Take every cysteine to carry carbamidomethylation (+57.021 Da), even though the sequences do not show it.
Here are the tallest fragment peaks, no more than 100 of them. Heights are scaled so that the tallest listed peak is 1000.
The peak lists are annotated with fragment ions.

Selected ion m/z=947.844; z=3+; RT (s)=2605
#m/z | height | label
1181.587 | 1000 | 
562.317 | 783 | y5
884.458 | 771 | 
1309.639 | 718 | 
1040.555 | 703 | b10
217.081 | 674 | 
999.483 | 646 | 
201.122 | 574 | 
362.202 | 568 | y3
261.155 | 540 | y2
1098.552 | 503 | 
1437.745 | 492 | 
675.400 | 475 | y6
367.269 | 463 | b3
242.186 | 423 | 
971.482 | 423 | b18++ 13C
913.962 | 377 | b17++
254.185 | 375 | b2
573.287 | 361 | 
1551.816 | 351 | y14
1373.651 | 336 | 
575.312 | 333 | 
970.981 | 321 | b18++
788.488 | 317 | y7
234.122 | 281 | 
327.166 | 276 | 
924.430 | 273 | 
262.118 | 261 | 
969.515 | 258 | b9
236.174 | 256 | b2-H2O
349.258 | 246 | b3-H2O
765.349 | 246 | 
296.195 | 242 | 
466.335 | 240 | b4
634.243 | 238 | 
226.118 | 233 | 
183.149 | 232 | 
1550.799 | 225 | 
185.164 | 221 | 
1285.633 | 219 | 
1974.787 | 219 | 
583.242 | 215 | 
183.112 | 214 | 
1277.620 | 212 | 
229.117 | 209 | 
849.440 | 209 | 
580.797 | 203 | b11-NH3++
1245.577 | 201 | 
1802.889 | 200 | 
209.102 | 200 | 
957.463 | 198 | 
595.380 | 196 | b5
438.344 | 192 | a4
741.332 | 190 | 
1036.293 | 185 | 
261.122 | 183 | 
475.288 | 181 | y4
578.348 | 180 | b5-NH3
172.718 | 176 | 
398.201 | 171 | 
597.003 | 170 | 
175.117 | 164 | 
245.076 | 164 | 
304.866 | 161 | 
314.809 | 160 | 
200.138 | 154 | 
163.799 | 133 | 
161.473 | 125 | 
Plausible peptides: {"[Delta:H(2)C(2)]-KVIVESTGEAHISSTFNNIIISLTNK": 0.85}
Matched intensity: 35% | Source protein: Small ribosomal subunit protein uS11 (rpsK, A5FN17) | Location: 10-35 | Taxon: Flavobacterium johnsoniae | Neutral mass: 2840.510 Da | Stretches of unproven order: K1-V2, S6-E9, H11-I12, S13-N17, N25-K26

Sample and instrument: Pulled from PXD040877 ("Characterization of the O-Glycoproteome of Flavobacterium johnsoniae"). Sample species: Flavobacterium johnsoniae UW101. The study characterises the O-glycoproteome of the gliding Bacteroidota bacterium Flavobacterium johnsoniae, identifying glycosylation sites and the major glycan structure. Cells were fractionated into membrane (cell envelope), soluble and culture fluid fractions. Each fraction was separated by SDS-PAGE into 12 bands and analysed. The sample: strain: UW101; material: soluble fraction; extract: SDS-PAGE gel bands, trypsin digest. The proteins underwent trypsin digestion. For these measurements the instrument was Orbitrap Fusion Lumos.